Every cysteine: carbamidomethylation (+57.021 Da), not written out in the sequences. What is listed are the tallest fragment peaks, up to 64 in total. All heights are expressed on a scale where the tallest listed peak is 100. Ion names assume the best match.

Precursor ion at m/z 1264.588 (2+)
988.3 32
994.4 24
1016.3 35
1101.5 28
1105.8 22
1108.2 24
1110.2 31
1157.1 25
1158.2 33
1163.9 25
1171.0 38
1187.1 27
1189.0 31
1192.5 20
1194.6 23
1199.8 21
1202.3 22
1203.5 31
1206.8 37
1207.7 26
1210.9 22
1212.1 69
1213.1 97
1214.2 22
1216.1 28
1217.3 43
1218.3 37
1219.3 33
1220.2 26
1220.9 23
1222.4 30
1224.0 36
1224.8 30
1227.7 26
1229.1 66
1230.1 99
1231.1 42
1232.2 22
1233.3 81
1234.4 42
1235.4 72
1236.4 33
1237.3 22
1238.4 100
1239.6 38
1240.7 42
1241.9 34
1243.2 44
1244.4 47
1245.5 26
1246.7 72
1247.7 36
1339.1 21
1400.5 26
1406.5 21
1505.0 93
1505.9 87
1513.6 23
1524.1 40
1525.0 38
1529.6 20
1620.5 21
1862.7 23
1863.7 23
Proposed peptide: no peptide assigned
Neutral mass: 2527.161 Da

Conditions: Conditions of this sample: material: liver. enzyme=trypsin. Fragmented using CID. Fragment tolerance: 0.5 m/z.